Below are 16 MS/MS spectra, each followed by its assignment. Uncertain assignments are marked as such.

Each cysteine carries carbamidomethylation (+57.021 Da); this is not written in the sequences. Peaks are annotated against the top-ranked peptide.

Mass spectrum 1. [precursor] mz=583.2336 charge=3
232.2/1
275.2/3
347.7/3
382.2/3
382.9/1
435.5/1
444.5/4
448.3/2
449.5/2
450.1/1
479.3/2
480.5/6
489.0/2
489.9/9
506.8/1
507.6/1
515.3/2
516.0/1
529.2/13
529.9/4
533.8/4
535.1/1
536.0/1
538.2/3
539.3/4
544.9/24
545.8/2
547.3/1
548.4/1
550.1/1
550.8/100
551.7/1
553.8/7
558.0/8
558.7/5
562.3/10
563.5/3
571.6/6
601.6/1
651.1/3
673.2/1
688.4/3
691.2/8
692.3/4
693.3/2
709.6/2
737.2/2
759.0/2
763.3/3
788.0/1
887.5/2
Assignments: y_5 = 562.3, y_6 = 691.2, y_8++ = 444.5, y_13++ = 737.2, b_2 = 275.2, y_13-H3PO4++ = 688.4, b_7-H3PO4 = 763.3, b_7-H3PO4++ = 382.2, b_9-H3PO4++ = 480.5, b_10-H3PO4++ = 544.9, b_9++ or b_5-H2O = 529.2, parent-H3PO4+++ = 550.8, y_6 iso1 = 692.3
Possible identities:
1. HHGSQM[+15.9949]S[+79.9663]PVENSEGR, 90%
2. HHGS[+79.9663]QM[+15.9949]SPVENSEGR, 10%
Monoisotopic mass: 1746.6781 Da | Mass error: +0.5 ppm | Matched intensity: 65% | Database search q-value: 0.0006 | Measured neutral mass: 1746.679 Da

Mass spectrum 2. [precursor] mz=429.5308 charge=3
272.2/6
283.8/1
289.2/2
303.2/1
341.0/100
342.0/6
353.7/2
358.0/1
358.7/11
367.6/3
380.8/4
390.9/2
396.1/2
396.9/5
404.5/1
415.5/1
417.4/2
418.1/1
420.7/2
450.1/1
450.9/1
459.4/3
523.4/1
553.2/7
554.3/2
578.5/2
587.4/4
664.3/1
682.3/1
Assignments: y_2 = 272.2, y_4 = 553.2, b_6++ = 367.6, b_6-H2O++ = 358.7, b_8-H3PO4++ = 459.4, y_4 iso1 = 554.3
Possible identities:
1. LKESFENS[+79.9663]PR, 99%
Monoisotopic mass: 1285.5704 Da | Mass error: +0.1 ppm | Matched intensity: 18% | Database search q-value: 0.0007 | Measured neutral mass: 1285.571 Da

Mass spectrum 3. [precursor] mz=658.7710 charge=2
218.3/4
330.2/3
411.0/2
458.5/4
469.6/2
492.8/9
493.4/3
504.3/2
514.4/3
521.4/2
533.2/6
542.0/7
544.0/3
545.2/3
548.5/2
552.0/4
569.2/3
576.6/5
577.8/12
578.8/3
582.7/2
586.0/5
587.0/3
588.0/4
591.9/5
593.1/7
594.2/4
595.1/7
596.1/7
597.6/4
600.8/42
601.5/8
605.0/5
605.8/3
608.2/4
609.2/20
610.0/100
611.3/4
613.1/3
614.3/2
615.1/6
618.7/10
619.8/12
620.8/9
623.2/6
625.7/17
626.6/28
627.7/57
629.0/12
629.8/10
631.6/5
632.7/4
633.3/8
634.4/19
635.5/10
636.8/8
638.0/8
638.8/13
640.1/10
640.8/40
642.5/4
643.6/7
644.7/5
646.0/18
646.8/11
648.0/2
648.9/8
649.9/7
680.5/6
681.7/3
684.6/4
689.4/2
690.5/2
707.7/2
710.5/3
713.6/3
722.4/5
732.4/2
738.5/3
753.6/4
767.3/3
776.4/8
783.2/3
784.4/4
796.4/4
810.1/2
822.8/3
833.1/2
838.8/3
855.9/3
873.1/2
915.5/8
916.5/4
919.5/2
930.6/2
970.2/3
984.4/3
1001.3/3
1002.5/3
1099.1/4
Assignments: y_2 = 218.3, y_4 = 533.2, y_5 = 689.4, y_7 = 915.5, b_6 = 784.4, b_7 = 970.2, y_3-NH3 = 330.2, y_8-H3PO4 = 984.4, y_8-H3PO4++ = 492.8, b_6-NH3 = 767.3, b_8-H3PO4 = 1001.3, parent-H3PO4++ = 610.0, y_7 iso1 = 916.5, b_8-H3PO4 iso1 = 1002.5
Possible identities:
1. M[+15.9949]SS[+79.9663]PERWEAK, 85%
2. M[+15.9949]S[+79.9663]SPERWEAK, 10%
Monoisotopic mass: 1315.5268 Da | Mass error: +0.5 ppm | Matched intensity: 20% | Measured neutral mass: 1315.527 Da

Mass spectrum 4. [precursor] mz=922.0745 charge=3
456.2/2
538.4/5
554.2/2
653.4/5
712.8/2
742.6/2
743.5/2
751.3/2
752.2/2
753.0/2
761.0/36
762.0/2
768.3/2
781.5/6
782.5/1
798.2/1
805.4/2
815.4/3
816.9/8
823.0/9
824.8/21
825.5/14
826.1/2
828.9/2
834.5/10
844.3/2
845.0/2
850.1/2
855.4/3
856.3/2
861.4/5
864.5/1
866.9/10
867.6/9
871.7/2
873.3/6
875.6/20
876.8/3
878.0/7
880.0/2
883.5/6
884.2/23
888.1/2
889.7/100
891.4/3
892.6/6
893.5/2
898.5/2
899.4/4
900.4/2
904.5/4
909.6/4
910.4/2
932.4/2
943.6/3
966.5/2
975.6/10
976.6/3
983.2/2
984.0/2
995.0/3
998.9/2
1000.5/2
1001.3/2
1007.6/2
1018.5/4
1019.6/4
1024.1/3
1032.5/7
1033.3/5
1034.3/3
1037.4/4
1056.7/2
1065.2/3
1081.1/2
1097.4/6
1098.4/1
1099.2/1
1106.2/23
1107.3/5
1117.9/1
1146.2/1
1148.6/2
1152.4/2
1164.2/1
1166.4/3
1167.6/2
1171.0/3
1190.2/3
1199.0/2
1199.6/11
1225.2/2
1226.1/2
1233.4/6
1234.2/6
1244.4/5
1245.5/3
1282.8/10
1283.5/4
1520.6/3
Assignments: y_4 = 538.4, y_5 = 653.4, y_6 = 781.5, y_7 = 909.6, y_8 = 1037.4, y_9 = 1166.4, y_12 = 1520.6, y_12++ = 761.0, y_13++ = 824.8, y_14++ = 875.6, y_16++ = 975.6, y_17++ = 1032.5, y_18++ = 1106.2, y_21++ = 1282.8, b_11 = 1244.4, y_7-H2O = 891.4, y_21-H3PO4+++ = 823.0, b_8-H2O = 884.2, b_10-H3PO4 = 1018.5, b_17-H3PO4++ = 943.6, b_18-H3PO4++ = 1007.6, b_19-H3PO4++ = 1065.2, b_22-H3PO4+++ = 834.5, parent-H3PO4+++ = 889.7, y_6 iso1 = 782.5, y_7 iso1 = 910.4, y_9 iso1 = 1167.6, b_11 iso1 = 1245.5
Possible identities:
1. SIS[+79.9663]GEFNSLTKPEQEQQQDSERF, 85%
2. S[+79.9663]ISGEFNSLTKPEQEQQQDSERF, 10%
Monoisotopic mass: 2763.2025 Da | Mass error: -0.3 ppm | Matched intensity: 58% | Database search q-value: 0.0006 | Species: Arabidopsis thaliana | Measured neutral mass: 2763.202 Da

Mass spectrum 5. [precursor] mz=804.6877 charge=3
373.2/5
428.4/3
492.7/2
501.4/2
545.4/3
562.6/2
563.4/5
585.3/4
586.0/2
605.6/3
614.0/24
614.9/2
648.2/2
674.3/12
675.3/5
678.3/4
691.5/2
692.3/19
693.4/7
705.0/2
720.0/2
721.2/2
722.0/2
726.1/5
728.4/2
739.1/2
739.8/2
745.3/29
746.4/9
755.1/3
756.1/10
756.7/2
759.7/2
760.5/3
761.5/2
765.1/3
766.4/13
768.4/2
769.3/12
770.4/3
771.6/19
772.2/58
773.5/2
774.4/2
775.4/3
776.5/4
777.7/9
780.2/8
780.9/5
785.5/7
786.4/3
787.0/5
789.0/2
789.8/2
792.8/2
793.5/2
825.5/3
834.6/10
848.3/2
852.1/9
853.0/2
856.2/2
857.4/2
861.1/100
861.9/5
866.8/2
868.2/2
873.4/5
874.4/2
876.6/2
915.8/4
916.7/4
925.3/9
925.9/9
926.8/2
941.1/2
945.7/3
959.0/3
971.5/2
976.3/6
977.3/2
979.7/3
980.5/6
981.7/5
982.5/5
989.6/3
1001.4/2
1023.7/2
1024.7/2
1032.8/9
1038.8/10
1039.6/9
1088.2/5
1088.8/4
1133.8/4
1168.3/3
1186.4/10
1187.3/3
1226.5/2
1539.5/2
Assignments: y_6 = 745.3, y_7 = 873.4, y_8 = 1001.4, y_11++ = 614.0, y_12++ = 678.3, y_14++ = 777.7, y_15++ = 861.1, y_16++ = 925.3, y_18++ = 1032.8, b_5 = 563.4, b_6 = 692.3, b_10 = 1186.4, b_14 = 1539.5, b_15++ = 834.6, y_16-H3PO4++ = 876.6, b_6-H2O = 674.3, b_15-H3PO4++ = 785.5, y_15-H2O++ or y_15-NH3++ = 852.1, parent-H3PO4+++ = 772.2, b_6 iso1 = 693.4, y_6 iso1 = 746.4, y_7 iso1 = 874.4, b_10 iso1 = 1187.3
Possible identities:
1. GYQTLES[+79.9663]PTEGPAQQPSNNWK, 95%
Monoisotopic mass: 2411.0431 Da | Mass error: -0.8 ppm | Matched intensity: 55% | Species: Arabidopsis thaliana | Measured neutral mass: 2411.041 Da

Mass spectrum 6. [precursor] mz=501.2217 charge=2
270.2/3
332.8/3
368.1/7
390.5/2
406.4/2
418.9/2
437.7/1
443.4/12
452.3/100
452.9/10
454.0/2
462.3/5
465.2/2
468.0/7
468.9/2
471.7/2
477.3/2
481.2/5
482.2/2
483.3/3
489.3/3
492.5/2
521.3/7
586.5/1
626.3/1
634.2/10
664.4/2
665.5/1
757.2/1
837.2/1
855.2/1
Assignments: y_4 = 521.3, y_5 = 634.2, b_3 = 368.1, b_4 = 481.2, b_3-H3PO4 = 270.2, b_6-H3PO4 = 626.3, parent-H3PO4++ = 452.3, b_4 iso1 = 482.2
Possible identities:
1. S[+79.9663]SLLDQMK, 50%
2. SS[+79.9663]LLDQMK, 50%
Measured neutral mass: 1000.429 Da

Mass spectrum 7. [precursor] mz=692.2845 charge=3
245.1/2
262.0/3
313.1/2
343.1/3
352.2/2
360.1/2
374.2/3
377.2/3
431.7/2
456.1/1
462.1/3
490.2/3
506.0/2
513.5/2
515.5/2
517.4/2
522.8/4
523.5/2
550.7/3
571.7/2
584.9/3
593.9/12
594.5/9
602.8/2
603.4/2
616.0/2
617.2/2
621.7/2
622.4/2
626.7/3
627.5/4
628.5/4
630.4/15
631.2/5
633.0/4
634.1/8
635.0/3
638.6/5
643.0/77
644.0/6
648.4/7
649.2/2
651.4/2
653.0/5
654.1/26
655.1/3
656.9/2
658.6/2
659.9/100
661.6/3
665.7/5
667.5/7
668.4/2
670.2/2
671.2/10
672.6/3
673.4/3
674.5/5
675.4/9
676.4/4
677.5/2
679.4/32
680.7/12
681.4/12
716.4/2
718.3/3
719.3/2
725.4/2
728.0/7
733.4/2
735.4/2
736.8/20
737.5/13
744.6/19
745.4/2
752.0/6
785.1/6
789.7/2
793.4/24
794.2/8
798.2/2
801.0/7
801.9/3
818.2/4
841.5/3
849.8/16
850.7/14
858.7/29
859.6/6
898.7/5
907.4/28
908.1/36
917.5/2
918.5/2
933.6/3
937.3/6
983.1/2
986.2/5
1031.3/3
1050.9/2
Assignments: y_4 = 517.4, y_11++ = 679.4, y_12++ = 736.8, y_13++ = 793.4, y_14++ = 849.8, y_15++ = 907.4, b_2 = 262.0, b_3 = 377.2, b_4 = 490.2, b_5 = 603.4, b_6 = 718.3, y_11-H3PO4++ = 630.4, y_13-H3PO4++ = 744.6, y_15-H3PO4++ = 858.7, parent-H3PO4+++ = 659.9
Possible identities:
1. NM[+15.9949]DLLDSQLS[+79.9663]DDDGRER, 98%
Monoisotopic mass: 2073.8310 Da | Mass error: +0.3 ppm | Matched intensity: 39% | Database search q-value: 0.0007 | Measured neutral mass: 2073.832 Da

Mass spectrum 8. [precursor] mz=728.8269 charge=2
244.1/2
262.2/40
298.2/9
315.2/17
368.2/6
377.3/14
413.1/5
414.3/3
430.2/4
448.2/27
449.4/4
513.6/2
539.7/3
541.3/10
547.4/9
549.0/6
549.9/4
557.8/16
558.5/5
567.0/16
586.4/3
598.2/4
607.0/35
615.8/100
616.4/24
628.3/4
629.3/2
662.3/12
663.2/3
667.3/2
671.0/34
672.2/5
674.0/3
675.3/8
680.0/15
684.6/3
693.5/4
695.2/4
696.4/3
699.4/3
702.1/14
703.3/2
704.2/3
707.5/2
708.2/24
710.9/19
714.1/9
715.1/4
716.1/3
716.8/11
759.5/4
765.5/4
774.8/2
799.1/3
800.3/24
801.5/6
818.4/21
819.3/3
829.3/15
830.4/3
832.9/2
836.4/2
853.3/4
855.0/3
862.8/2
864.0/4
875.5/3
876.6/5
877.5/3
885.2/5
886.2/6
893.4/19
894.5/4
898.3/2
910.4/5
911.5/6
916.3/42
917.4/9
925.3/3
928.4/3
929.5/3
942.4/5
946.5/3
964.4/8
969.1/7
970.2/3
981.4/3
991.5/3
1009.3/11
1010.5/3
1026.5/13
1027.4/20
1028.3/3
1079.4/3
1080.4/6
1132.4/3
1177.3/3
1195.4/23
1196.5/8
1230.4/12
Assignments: y_2 = 262.2, y_3 = 377.3, y_4 = 448.2, y_5 = 547.4, y_6 = 662.3, y_7 = 829.3, y_8 = 916.3, y_10 = 1230.4, y_10++ = 615.8, b_3 = 413.1, b_4 = 541.3, b_5 = 628.3, b_7 = 910.4, b_8 = 1009.3, b_9 = 1080.4, b_10 = 1195.4, y_2-H2O = 244.1, y_4-H2O = 430.2, y_8-H3PO4 = 818.4, y_8-H2O = 898.3, y_9-H3PO4 = 946.5, y_9-NH3 = 1027.4, y_10-H3PO4 = 1132.4, y_10-H3PO4++ = 567.0, y_10-H2O++ = 607.0, b_7-NH3 = 893.4, b_8-H3PO4 = 911.5, b_8-H2O = 991.5, a_8 = 981.4, parent-H3PO4++ = 680.0, y_4 iso1 = 449.4, y_6 iso1 = 663.2, y_8-H3PO4 iso1 = 819.3, y_7 iso1 = 830.4, b_7-NH3 iso1 = 894.5, y_8 iso1 = 917.4, y_9-NH3 iso1 = 1028.3, b_10 iso1 = 1196.5
Possible identities:
1. LLWQSS[+79.9663]DVADSR, 98%
Monoisotopic mass: 1455.6395 Da | Mass error: -0.2 ppm | Matched intensity: 57% | Measured neutral mass: 1455.639 Da

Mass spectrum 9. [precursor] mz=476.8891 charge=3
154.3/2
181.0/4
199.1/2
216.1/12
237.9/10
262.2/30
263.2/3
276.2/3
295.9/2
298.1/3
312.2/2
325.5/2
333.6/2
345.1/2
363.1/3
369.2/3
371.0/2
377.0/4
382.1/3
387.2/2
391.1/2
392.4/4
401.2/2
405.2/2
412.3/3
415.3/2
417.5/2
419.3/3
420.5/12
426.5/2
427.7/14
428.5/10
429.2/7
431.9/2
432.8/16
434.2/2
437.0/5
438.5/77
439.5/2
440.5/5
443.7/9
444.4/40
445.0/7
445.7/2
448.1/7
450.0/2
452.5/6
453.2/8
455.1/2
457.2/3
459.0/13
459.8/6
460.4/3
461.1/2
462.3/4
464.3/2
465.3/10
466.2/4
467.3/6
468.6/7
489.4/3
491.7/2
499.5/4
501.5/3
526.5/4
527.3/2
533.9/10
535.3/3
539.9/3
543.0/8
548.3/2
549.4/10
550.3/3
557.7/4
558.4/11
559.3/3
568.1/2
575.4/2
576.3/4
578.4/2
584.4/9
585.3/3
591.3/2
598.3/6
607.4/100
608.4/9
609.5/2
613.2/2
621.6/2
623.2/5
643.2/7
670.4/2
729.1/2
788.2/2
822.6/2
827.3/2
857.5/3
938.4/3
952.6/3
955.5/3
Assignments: y_2 = 262.2, y_4++ = 237.9, y_9++ = 533.9, y_10++ = 607.4, b_2 = 216.1, b_3 = 363.1, b_8 = 955.5, b_10++ = 584.4, y_10-H3PO4++ = 558.4, b_8-H3PO4 = 857.5, b_8-H3PO4++ = 429.2, b_10-H3PO4++ = 535.3, parent-H3PO4+++ = 444.4
Possible identities:
1. SQFKPS[+79.9663]SLPDSR, 60%
2. SQFKPSS[+79.9663]LPDSR, 35%
Measured neutral mass: 1427.645 Da

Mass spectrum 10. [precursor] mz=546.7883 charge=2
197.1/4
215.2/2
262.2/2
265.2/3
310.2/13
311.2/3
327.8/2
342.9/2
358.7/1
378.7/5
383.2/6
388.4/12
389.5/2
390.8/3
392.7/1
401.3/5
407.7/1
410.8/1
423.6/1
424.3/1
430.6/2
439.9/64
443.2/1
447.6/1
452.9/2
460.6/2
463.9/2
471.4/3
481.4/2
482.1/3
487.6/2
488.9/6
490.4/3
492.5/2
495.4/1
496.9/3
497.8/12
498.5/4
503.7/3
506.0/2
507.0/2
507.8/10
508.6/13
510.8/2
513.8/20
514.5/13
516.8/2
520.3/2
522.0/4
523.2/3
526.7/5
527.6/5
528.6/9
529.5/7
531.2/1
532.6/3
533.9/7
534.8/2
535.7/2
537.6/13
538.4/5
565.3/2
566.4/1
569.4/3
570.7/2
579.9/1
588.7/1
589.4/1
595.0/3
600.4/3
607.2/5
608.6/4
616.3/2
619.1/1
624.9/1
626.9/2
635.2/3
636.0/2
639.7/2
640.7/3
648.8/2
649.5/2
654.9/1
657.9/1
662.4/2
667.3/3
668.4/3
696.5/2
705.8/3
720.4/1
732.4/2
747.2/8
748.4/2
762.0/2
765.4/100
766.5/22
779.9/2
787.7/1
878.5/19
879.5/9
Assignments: y_4 = 388.4, y_6 = 668.4, y_7 = 765.4, y_8 = 878.5, y_8++ = 439.9, b_2 = 215.2, y_5-H3PO4 = 471.4, y_7-H3PO4 = 667.3, b_2-H2O = 197.1, b_3-H2O = 310.2, parent-H3PO4++ = 497.8, parent-H2O++ = 537.6, y_4 iso1 = 389.5, y_7 iso1 = 766.5, y_8 iso1 = 879.5
Possible identities:
1. LTLPVT[+79.9663]PGSK, 95%
Monoisotopic mass: 1091.5628 Da | Mass error: -0.7 ppm | Matched intensity: 51% | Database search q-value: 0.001 | Measured neutral mass: 1091.562 Da

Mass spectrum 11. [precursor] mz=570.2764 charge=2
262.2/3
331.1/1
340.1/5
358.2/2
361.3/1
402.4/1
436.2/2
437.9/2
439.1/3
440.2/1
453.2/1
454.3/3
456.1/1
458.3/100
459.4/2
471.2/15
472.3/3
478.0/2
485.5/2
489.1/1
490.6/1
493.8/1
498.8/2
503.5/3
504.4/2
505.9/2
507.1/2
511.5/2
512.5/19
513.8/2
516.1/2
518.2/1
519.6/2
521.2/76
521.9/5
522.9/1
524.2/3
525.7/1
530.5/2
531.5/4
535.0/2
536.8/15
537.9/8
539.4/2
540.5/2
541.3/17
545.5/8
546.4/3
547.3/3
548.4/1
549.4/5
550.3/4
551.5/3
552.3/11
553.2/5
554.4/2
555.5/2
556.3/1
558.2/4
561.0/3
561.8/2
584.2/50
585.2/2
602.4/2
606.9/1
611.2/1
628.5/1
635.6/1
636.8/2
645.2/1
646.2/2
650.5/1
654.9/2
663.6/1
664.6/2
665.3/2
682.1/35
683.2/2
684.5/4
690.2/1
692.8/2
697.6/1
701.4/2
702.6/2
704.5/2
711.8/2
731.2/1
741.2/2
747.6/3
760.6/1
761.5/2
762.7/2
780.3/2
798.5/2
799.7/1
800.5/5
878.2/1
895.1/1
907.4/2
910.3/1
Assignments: y_2 = 262.2, y_4 = 458.3, y_6 = 684.5, b_6 = 682.1, b_4-H3PO4 = 358.2, b_4-NH3 = 439.1, b_5-H3PO4 = 471.2, b_5-NH3 = 552.3, b_6-H3PO4 = 584.2, b_6-NH3 = 665.3, a_5 = 541.3, parent-H3PO4++ = 521.2, y_4 iso1 = 459.4, b_5-H3PO4 iso1 = 472.3, b_5-NH3 iso1 = 553.2, b_6-H3PO4 iso1 = 585.2, b_6 iso1 = 683.2
Possible identities:
1. SS[+79.9663]SNLIPVSR, 45%
2. S[+79.9663]SSNLIPVSR, 35%
3. SSS[+79.9663]NLIPVSR, 15%
Measured neutral mass: 1138.538 Da

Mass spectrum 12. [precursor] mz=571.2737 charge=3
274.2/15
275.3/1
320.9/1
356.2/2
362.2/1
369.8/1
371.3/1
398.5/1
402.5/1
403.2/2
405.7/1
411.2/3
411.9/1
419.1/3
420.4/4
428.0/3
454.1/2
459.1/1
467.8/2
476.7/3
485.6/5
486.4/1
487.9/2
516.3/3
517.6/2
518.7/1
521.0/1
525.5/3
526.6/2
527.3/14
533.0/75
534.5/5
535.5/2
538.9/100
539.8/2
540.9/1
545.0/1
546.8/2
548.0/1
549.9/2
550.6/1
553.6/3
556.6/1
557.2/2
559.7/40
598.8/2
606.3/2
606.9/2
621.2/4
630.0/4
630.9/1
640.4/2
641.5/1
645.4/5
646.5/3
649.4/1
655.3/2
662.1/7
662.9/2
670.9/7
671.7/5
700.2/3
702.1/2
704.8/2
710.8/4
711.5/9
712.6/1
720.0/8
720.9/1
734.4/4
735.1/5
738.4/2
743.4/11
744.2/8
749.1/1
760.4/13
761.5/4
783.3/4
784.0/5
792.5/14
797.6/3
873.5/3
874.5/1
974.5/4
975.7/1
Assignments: y_2 = 274.2, y_3 = 403.2, y_4 = 516.3, y_5 = 645.4, y_6 = 760.4, y_7 = 873.5, y_8 = 974.5, y_10++ = 630.0, y_13++ = 792.5, b_4 = 454.1, b_8++ = 476.7, b_9++ = 534.5, b_10++ = 598.8, b_12++ = 720.0, b_4-H3PO4 = 356.2, b_8-H3PO4++ = 428.0, b_9-H3PO4++ = 485.6, b_10-H3PO4++ = 549.9, b_12-H3PO4++ = 670.9, y_6-NH3 or y_13-H3PO4++ = 743.4, parent-H3PO4+++ = 538.9, y_5 iso1 = 646.5, y_6 iso1 = 761.5, y_7 iso1 = 874.5
Possible identities:
1. KSAS[+79.9663]FHTLDELEVR, 60%
2. KS[+79.9663]ASFHTLDELEVR, 40%
Measured neutral mass: 1710.799 Da

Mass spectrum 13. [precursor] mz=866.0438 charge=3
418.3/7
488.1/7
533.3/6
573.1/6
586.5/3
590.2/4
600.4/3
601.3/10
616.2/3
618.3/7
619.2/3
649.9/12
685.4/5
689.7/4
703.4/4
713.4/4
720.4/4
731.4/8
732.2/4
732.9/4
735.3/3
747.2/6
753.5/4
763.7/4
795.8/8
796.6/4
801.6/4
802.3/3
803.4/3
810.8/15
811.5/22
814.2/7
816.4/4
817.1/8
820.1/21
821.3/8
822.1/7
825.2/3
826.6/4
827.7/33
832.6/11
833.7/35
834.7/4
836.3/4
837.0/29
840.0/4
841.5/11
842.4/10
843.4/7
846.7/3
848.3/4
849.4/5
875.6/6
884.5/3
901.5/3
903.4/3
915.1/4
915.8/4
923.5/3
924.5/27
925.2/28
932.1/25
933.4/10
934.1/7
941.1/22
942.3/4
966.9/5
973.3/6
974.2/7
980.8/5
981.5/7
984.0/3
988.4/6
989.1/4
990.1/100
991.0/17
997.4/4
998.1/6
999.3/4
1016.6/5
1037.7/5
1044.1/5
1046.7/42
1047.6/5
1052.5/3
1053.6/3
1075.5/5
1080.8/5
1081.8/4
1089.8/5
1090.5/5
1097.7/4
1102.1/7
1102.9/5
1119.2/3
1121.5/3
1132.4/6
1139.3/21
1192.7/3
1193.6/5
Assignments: y_3 = 418.3, y_4 = 533.3, y_9 = 1132.4, y_16++ = 990.1, y_17++ = 1046.7, y_19++ = 1139.3, b_6 = 618.3, b_7 = 731.4, y_13-H2O++ = 811.5, y_15-H2O++ = 924.5, y_16-H3PO4++ = 941.1, b_6-NH3 = 601.3, y_14-H3PO4++ or y_13++ = 820.1, y_15++ or b_17-H3PO4++ = 933.4, parent-H3PO4+++ = 833.7, b_6 iso1 = 619.2, b_7 iso1 = 732.2
Possible identities:
1. VGYGQILEPEQIHDESS[+79.9663]TDNER, 55%
2. VGYGQILEPEQIHDES[+79.9663]STDNER, 25%
3. VGYGQILEPEQIHDESST[+79.9663]DNER, 15%
Measured neutral mass: 2595.110 Da

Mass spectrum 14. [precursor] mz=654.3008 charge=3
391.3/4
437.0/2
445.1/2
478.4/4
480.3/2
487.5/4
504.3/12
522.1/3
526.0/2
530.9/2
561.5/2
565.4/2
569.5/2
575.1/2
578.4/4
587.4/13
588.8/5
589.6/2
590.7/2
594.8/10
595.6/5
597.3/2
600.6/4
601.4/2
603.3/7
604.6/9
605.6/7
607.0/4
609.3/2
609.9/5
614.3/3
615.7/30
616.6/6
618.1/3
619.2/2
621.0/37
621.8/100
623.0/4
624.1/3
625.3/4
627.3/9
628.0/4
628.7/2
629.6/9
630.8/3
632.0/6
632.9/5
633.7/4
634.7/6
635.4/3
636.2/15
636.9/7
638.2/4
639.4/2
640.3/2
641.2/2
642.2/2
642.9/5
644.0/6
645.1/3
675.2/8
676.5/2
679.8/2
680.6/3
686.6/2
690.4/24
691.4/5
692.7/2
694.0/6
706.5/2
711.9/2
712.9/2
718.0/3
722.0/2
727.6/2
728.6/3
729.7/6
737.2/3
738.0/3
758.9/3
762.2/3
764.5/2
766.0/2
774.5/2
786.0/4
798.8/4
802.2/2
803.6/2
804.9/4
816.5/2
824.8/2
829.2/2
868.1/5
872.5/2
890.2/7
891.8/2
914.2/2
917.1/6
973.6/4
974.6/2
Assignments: y_3 = 391.3, y_4 = 504.3, y_5 = 603.3, y_6 = 690.4, b_6 = 675.2, b_7 = 762.2, b_11++ = 636.2, y_11-H3PO4++ = 594.8, b_10-H3PO4++ = 530.9, b_11-H3PO4++ = 587.4, b_11-H2O++ = 627.3, parent-H3PO4+++ = 621.8, y_6 iso1 = 691.4
Possible identities:
1. KSNDDDSKS[+79.9663]TISVLSER, 75%
2. KSNDDDSKST[+79.9663]ISVLSER, 20%
Measured neutral mass: 1959.881 Da

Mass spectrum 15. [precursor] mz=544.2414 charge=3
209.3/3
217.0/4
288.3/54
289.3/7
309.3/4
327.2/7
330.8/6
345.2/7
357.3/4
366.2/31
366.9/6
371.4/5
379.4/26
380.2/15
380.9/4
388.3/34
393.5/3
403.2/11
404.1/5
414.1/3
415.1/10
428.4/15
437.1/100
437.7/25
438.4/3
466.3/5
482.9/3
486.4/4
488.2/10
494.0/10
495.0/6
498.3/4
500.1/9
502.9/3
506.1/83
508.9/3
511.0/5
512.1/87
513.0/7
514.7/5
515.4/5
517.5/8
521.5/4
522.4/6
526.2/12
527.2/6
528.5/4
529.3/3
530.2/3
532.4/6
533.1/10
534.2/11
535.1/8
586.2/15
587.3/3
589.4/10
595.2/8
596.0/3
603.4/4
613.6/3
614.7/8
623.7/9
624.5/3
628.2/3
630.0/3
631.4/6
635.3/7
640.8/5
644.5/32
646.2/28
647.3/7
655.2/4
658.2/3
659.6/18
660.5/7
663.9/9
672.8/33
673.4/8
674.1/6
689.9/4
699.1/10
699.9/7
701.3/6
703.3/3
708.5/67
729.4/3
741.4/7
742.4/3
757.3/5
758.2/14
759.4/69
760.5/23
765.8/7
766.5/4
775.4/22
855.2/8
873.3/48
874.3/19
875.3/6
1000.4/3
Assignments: y_4 = 500.1, b_2 = 217.0, b_3 = 403.2, b_5 = 646.2, b_6 = 775.4, b_6++ = 388.3, b_7++ = 437.7, y_5-H3PO4 = 530.2, y_11-H2O++ = 699.1, y_6++ or b_6-H2O++ = 379.4, parent-H3PO4+++ = 512.1, b_5 iso1 = 647.3
Possible identities:
1. TDWDKEVEKASS[+79.9663]R, 55%
2. TDWDKEVEKAS[+79.9663]SR, 40%
Measured neutral mass: 1629.702 Da

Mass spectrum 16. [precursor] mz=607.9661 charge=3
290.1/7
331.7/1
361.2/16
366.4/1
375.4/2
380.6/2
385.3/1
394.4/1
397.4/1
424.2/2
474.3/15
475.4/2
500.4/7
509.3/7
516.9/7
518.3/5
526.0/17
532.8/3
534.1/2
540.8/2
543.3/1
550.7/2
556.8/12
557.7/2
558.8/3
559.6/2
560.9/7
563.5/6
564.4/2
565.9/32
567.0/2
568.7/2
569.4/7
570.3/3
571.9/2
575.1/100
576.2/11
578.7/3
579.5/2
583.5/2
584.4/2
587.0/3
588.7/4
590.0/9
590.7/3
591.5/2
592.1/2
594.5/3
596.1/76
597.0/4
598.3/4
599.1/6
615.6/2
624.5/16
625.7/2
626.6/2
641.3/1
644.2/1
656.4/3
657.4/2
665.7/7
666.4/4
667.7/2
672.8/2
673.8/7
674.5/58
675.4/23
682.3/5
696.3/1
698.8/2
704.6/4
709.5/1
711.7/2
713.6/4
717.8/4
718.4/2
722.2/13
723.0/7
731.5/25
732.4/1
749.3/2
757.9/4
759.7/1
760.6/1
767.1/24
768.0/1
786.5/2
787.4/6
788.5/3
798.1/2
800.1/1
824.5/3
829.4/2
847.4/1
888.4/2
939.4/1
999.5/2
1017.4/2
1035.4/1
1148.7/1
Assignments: y_2 = 290.1, y_3 = 361.2, y_4 = 474.3, y_6 = 674.5, y_7 = 787.4, y_8 = 888.4, b_9++ = 424.2, b_11++ = 518.3, b_13++ = 624.5, b_15++ = 731.5, b_16++ = 767.1, y_6-H2O = 656.4, b_12-H3PO4++ = 526.0, b_12-H2O++ = 565.9, b_15-H3PO4++ = 682.3, b_15-H2O++ = 722.2, b_16-H3PO4++ = 717.8, y_4 iso1 = 475.4, y_6 iso1 = 675.4, y_7 iso1 = 788.5
Possible identities:
1. RAPS[+79.9663]PGGGSSTIVTLADR, 99%
Monoisotopic mass: 1820.8782 Da | Mass error: -0.9 ppm | Matched intensity: 40% | Measured neutral mass: 1820.876 Da

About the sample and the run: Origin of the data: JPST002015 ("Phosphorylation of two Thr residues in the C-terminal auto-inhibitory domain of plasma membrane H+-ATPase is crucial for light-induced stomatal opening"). Source organism: Arabidopsis thaliana. Proteins were digested with trypsin. Instrument used: LTQ Orbitrap. Fragment m/z values are accurate only to about 0.5.